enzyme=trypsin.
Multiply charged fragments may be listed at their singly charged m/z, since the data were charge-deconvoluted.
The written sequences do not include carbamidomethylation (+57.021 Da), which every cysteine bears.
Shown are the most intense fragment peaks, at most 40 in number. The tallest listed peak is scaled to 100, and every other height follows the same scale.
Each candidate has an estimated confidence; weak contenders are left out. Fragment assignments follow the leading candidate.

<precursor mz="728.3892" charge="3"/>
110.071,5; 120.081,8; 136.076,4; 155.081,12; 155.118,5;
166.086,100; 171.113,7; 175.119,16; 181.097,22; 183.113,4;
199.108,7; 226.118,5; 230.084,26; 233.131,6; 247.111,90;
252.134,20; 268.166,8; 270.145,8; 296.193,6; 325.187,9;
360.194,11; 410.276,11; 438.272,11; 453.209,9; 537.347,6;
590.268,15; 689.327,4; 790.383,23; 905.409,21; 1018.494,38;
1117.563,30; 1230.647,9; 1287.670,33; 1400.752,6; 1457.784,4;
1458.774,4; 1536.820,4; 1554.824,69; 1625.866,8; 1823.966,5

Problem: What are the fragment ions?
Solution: {"H immonium": 110.071, "Y immonium": 136.076, "PG internal": 155.081, "GL internal": 171.113, "y1": 175.119, "PT-18 internal": 181.097, "b2-64": 183.113, "PT internal": 199.108, "APG internal": 226.118, "b2": 247.111, "PTA-18 internal": 252.134, "PGL internal": 268.166, "PTA internal": 270.145, "PGLG internal": 325.187, "b3": 360.194, "PGLGL internal": 438.272, "y3": 453.209, "y4": 590.268, "y6": 790.383, "y7": 905.409, "y8": 1018.494, "y9": 1117.563, "y10": 1230.647, "y11": 1287.670, "y12": 1400.752, "y13": 1457.784, "y14-18": 1536.820, "y14": 1554.824, "y15": 1625.866, "y17": 1823.966}

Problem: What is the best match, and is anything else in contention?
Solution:
- VM(+15.99)IPTAPGLGLVLDTVHYDR (99%)